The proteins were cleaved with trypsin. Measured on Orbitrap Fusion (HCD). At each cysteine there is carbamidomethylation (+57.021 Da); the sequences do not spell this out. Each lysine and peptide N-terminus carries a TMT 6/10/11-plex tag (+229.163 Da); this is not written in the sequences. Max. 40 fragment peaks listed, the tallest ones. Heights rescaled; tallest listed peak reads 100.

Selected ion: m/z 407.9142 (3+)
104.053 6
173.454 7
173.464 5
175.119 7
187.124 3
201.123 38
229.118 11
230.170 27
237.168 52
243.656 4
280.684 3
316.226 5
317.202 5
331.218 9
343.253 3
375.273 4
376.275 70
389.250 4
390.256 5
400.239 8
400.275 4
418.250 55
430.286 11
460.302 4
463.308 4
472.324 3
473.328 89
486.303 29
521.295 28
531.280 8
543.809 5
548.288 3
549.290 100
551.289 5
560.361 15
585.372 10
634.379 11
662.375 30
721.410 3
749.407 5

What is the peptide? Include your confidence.
TSMLSPK (firm, 99%)

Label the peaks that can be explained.
  376.275 y1
  473.328 y2
  237.168 y2++
  560.361 y3
  280.684 y3++
  331.218 b1
  418.250 b2
  549.290 b3
  662.375 b4
  749.407 b5
  400.239 b2-H2O
  531.280 b3-H2O
  390.256 a2
  521.295 a3
  634.379 a4
  721.410 a5
  201.123 int. LS
  104.053 immonium M
  230.170 intact tag

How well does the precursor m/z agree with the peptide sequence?
The calculated m/z equals 407.9141; accordingly, the error equals +0.3 ppm.

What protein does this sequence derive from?
Vacuolar protein sorting-associated protein 35 (VPS35, Q96QK1), residues 55 to 61.

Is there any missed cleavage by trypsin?
There are none.